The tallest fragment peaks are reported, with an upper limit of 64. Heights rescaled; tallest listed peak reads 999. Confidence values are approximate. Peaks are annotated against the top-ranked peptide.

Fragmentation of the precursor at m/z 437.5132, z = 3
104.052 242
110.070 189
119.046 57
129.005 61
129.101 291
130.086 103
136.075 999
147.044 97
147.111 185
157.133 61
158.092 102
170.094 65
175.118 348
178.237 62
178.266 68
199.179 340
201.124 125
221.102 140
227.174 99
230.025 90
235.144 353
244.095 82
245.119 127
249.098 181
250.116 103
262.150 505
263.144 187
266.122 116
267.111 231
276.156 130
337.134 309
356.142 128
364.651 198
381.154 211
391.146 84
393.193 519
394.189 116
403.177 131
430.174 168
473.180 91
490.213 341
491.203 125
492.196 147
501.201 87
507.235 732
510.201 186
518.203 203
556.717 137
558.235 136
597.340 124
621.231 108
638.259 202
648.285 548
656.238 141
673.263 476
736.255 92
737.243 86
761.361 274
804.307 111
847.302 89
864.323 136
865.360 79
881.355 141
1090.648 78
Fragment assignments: 104.052 is imm M; 110.070 is imm H; 136.075 is imm Y; 158.092 is y1-NH3; 175.118 is y1; 244.095 is internal QD; 245.119 is y4-H2O++; 249.098 is internal EH-H2O; 262.150 is y2; 267.111 is internal EH; 337.134 is b5++; 381.154 is internal HQD; 393.193 is y3; 430.174 is b3; 490.213 is y4-NH3; 501.201 is y8-NH3++; 507.235 is y4; 558.235 is b4; 656.238 is b5-NH3; 673.263 is b5; 804.307 is b6; 864.323 is y7-NH3; 881.355 is y7
Peptide call: YEHQDMNMSR - 0.99
Modifications: none; Formula: C52H79N17O19S2; Error: -0.1 ppm; Intensity explained: 52%; Cleavages seen: 7 of 9; Order taken from the database: Y1-H3

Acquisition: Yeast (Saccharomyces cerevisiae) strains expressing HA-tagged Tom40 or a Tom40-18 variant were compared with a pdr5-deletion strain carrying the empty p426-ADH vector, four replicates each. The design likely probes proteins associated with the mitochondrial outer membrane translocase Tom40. Protease: trypsin. Ions fragmented via HCD.